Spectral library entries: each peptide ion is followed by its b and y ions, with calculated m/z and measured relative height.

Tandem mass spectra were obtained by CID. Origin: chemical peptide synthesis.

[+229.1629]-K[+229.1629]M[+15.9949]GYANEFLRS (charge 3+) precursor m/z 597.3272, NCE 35
262.151: 32 y2
294.218: 258 b1++
367.735: 97 b2++
375.235: 32 y3
396.246: 97 b3++
418.717: 258 y7++
477.778: 193 b4++
513.296: 129 b5++
522.303: 903 y4
528.759: 64 y9++
570.318: 1000 b6++
587.428: 129 b1
634.839: 903 b7++
651.346: 97 y5
708.373: 1000 b8++
734.464: 64 b2
765.389: 613 y6
836.426: 258 y7
999.489: 64 y8
1056.511: 129 y9
1139.628: 97 b6
1203.546: 32 y10

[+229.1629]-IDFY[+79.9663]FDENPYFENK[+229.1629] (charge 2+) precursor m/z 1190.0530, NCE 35
343.254: 10 b1
376.276: 210 y1
458.281: 230 b2
490.319: 120 y2
605.350: 60 b3
619.361: 90 y3
635.319: 20 y8++
692.833: 20 y9++
766.430: 150 y4
848.379: 90 b4
887.882: 40 y11++
929.493: 150 y5
961.416: 80 y12++
995.448: 110 b5
1018.929: 50 y13++
1026.546: 560 y6
1110.475: 610 b6
1140.589: 1000 y7
1239.517: 180 b7
1269.631: 400 y8
1353.560: 370 b8
1384.658: 100 y9
1450.613: 30 b9
1531.727: 70 y10
1613.676: 50 b10
1760.745: 60 b11
1774.756: 40 y11
1889.787: 60 b12
1921.825: 140 y12

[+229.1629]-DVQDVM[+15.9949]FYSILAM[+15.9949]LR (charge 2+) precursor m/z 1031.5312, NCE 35
345.197: 100 b1
444.266: 100 b2
572.324: 200 b3
687.351: 1000 b4
688.359: 200 y11++
786.419: 300 b5
933.455: 100 b6
982.539: 100 y8
1243.587: 100 b8
1276.643: 100 y10
1330.619: 100 b9
1375.711: 200 y11
1490.738: 100 y12

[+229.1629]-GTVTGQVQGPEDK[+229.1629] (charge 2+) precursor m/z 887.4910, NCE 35
287.192: 30 b1
376.276: 980 y1
388.239: 150 b2
487.308: 240 b3
491.303: 210 y2
588.355: 220 b4
620.345: 20 y3
644.341: 10 y10++
645.377: 110 b5
717.398: 380 y4
773.435: 650 b6
774.419: 1000 y5
872.504: 540 b7
902.478: 110 y6
1000.562: 670 b8
1001.547: 530 y7
1057.584: 230 b9
1129.605: 60 y8
1186.627: 310 y9
1283.679: 170 b11
1287.674: 350 y10
1386.743: 70 y11
1398.706: 950 b12
1487.790: 30 y12

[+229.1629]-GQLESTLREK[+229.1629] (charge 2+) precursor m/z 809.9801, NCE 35
287.192: 151 b1
376.276: 453 y1
415.250: 442 b2
481.795: 244 y6++
505.318: 244 y2
528.334: 302 b3
546.317: 35 y7++
557.825: 140 b8++
602.859: 58 y8++
622.346: 267 b9++
657.377: 907 b4
661.419: 163 y3
666.888: 116 y9++
744.409: 174 b5
774.503: 256 y4
845.457: 151 b6
875.551: 163 y5
958.541: 151 b7
962.583: 1000 y6
1091.626: 384 y7
1114.642: 151 b8
1204.710: 279 y8
1243.684: 337 b9
1332.768: 70 y9

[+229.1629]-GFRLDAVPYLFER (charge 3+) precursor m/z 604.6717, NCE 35
175.119: 12 y1
287.192: 25 b1
295.684: 100 b3++
304.162: 25 y2
352.226: 12 b4++
409.740: 1000 b5++
412.719: 62 y6++
434.260: 38 b2
445.258: 137 b6++
451.230: 50 y3
494.793: 200 b7++
543.319: 50 b8++
564.314: 75 y4
590.361: 125 b3
624.851: 175 b9++
681.393: 262 b10++
727.377: 50 y5
754.927: 150 b11++
763.412: 12 y12++
819.448: 288 b12++
824.430: 275 y6
889.509: 12 b6
923.499: 50 y7
988.578: 50 b7
994.536: 300 y8

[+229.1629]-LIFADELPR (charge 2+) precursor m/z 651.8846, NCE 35
272.172: 50 y2
315.166: 80 y5++
343.254: 210 b1
385.256: 260 y3
456.338: 170 b2
514.298: 930 y4
603.407: 100 b3
629.325: 30 y5
674.444: 70 b4
700.362: 60 y6
789.471: 1000 b5
847.431: 210 y7
918.513: 330 b6
960.515: 230 y8
1031.597: 160 b7
1128.650: 20 b8

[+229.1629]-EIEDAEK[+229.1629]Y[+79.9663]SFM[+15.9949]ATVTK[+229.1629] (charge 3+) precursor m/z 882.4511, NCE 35
359.213: 430 b1
374.742: 20 y5++
376.276: 350 y1
448.260: 30 y6++
472.297: 420 b2
477.323: 610 y2
576.392: 360 y3
601.339: 170 b3
637.356: 220 b7++
677.440: 320 y4
686.825: 50 y9++
716.366: 1000 b4
748.477: 380 y5
758.870: 150 b8++
787.404: 260 b5
802.386: 160 b9++
865.454: 210 y10++
875.921: 20 b10++
895.512: 120 y6
916.446: 290 b6
929.975: 50 y11++
949.438: 400 b11++
965.494: 1000 y12++
984.957: 370 b12++
1023.007: 110 y13++
1035.481: 190 b13++
1042.580: 100 y7
1085.015: 170 b14++
1087.528: 110 y14++
1129.612: 70 y8
1135.539: 130 b15++
1144.070: 260 y15++
1273.704: 40 b7
1516.734: 40 b8
1603.766: 10 b9

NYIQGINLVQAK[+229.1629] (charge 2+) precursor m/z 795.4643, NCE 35
278.114: 71 b2
376.276: 595 y1
391.198: 286 b3
447.313: 476 y2
519.256: 238 b4
575.371: 833 y3
576.278: 238 b5
600.369: 238 y9++
656.911: 405 y10++
674.440: 643 y4
689.362: 333 b6
738.443: 262 y11++
803.405: 48 b7
901.567: 1000 y6
916.489: 310 b8
1014.651: 143 y7
1015.557: 381 b9
1071.672: 619 y8
1143.616: 214 b10
1199.731: 357 y9
1214.653: 357 b11
1312.815: 48 y10